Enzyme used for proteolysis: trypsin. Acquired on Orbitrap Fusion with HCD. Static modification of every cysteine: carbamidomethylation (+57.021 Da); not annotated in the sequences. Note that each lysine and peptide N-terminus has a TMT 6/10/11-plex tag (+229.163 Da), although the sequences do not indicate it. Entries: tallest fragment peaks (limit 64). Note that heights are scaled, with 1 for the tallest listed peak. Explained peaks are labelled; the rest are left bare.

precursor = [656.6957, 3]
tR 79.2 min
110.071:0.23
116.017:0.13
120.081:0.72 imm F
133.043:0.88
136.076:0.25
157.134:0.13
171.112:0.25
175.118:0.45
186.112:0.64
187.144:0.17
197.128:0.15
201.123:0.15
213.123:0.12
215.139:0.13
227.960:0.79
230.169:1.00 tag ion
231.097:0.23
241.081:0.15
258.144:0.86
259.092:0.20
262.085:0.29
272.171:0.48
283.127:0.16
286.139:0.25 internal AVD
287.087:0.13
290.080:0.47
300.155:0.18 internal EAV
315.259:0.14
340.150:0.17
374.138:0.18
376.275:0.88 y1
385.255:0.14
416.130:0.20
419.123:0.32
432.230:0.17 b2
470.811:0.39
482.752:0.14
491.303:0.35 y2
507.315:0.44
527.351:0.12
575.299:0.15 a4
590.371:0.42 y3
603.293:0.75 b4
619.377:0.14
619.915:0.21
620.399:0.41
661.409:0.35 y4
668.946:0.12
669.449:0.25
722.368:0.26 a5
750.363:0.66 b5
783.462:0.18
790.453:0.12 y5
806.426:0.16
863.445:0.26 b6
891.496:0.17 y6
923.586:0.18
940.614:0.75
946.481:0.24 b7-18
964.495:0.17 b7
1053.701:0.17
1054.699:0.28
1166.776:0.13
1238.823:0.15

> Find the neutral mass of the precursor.
(m/z − 1.00728) × 3 = 1967.065 Da.

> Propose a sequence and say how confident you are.
SDGNFLTLTEAVDK
Probability: 99%
Other possibilities: -

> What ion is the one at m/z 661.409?
m/z 661.409 is due to y4, that is, the last 4 residues (AVDK), charge 1+.

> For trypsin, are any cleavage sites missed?
Zero missed sites.